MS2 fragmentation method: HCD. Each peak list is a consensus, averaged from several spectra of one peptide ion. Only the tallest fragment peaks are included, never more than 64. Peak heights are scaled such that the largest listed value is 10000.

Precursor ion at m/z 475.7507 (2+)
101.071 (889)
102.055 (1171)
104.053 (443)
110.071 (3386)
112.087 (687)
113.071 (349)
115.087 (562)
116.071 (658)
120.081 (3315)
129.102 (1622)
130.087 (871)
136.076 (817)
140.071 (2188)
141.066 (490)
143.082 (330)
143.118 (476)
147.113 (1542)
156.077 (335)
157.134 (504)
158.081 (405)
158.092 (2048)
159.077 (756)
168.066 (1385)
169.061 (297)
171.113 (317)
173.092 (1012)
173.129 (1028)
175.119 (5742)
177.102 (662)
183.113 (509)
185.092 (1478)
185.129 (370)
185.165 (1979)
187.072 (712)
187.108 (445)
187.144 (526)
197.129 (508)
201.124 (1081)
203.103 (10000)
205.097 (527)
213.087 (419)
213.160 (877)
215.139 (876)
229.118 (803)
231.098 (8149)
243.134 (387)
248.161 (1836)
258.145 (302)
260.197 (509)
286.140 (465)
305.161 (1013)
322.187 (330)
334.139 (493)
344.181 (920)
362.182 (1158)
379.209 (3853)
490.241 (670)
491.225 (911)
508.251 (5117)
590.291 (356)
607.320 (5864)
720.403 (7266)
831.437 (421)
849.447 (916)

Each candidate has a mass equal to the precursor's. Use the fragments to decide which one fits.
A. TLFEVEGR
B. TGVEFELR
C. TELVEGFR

Selected: C, TELVEGFR. Ion matches (b and y): 3 for A, 4 for B and 9 for C.

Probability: 99%
Marked peaks: Imm-E 102.06, Imm-R-NH3 112.09, Imm-F 120.08, y1-NH3 158.09, internal EG-CO 159.08, internal EG-H2O 169.06, y1 175.12, internal GF-CO 177.10, internal LV-CO 185.17, internal EG 187.07, internal VE-CO 201.12, a2 203.10, internal GF 205.10, b2-H2O 213.09, internal LV 213.16, internal EL-CO 215.14, internal VE 229.12, b2 231.10, internal EL 243.13, internal VEG 286.14, y2-NH3 305.16, y2 322.19, internal EGF 334.14, b3 344.18, y3-NH3 362.18, y3 379.21, y4-H2O 490.24, y4-NH3 491.23, y4 508.25, y5-NH3 590.29, y5 607.32, y6 720.40, y7-H2O 831.44, y7 849.45